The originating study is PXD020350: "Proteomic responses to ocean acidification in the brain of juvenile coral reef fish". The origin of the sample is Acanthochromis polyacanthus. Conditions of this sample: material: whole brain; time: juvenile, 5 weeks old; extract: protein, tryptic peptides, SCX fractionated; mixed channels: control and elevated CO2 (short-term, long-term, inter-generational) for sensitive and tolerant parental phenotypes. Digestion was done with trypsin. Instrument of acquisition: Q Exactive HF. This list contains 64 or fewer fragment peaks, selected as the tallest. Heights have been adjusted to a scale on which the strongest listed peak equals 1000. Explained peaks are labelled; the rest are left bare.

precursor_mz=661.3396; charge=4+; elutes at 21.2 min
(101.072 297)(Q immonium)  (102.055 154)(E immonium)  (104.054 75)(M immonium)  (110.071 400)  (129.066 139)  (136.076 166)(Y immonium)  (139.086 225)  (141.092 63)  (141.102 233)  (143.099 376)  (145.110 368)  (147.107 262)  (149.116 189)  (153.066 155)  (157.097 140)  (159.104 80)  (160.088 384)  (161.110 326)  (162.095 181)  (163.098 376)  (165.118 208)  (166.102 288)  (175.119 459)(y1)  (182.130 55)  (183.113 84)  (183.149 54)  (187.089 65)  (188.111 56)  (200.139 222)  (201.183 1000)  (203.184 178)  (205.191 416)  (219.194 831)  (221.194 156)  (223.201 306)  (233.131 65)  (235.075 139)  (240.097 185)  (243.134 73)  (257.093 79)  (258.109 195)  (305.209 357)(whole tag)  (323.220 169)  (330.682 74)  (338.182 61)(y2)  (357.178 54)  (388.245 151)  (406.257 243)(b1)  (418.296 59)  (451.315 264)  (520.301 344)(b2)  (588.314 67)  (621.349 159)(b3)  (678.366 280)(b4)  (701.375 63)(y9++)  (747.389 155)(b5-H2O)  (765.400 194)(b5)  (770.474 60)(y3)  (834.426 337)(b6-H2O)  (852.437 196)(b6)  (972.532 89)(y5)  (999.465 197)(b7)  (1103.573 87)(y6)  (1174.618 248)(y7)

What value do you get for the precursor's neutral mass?
The calculation (m/z − 1.00728) × 4 returns 2641.329 Da.

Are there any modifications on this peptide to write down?
Yes, as follows: an iTRAQ 8-plex tag on the N-terminus, oxidation on M7 and an iTRAQ 8-plex tag on K16.

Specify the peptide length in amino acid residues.
Residue count: 18.

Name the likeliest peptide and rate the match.
(itraq8)-TNTGSSM(ox)LEQVAMSDK(itraq8)YR
Conf.: 99%
Next best: none close

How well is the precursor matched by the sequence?
theoretical_mz=661.3398; error=-0.3 ppm.

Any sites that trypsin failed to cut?
Yes, 1; the enzyme did not cut after K16.